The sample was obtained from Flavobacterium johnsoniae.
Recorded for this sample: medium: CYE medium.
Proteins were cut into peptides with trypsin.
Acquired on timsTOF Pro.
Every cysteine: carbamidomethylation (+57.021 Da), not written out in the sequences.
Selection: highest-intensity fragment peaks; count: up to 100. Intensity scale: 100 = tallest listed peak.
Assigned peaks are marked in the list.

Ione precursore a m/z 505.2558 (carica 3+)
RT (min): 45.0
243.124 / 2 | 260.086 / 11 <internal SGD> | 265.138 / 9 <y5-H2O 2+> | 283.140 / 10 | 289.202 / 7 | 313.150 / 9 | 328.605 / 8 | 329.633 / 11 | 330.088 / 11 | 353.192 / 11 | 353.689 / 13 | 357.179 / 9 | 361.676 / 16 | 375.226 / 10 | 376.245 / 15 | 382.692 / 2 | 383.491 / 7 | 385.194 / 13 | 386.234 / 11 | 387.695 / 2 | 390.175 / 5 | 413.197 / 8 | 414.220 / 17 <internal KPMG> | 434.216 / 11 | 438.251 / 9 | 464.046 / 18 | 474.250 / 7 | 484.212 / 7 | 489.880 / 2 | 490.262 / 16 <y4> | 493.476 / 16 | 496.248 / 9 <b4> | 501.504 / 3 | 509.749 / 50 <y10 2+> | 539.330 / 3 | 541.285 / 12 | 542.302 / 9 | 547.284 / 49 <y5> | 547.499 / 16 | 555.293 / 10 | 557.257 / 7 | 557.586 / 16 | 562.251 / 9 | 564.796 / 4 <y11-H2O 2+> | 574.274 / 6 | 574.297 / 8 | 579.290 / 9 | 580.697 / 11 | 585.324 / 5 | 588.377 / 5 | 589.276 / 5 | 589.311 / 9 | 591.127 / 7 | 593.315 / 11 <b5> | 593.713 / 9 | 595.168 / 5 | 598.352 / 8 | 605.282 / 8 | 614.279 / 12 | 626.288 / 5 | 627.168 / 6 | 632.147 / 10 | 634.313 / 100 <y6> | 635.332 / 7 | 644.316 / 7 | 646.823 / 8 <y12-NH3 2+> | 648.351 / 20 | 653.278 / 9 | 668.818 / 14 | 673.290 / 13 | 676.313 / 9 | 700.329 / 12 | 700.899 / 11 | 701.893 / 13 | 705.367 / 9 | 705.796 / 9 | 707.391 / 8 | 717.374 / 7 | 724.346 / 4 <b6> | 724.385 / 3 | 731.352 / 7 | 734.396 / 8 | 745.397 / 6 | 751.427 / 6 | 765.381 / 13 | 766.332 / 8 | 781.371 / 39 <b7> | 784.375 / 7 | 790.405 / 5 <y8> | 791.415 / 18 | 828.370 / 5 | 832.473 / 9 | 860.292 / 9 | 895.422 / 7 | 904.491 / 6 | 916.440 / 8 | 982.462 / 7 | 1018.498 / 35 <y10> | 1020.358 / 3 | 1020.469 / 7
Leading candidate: GFYKPMGVSGDSLR
Match probability: 0.99
Modified residues: none
Theoretical neutral mass: 1512.7395 Da
Mass error: +4.0 ppm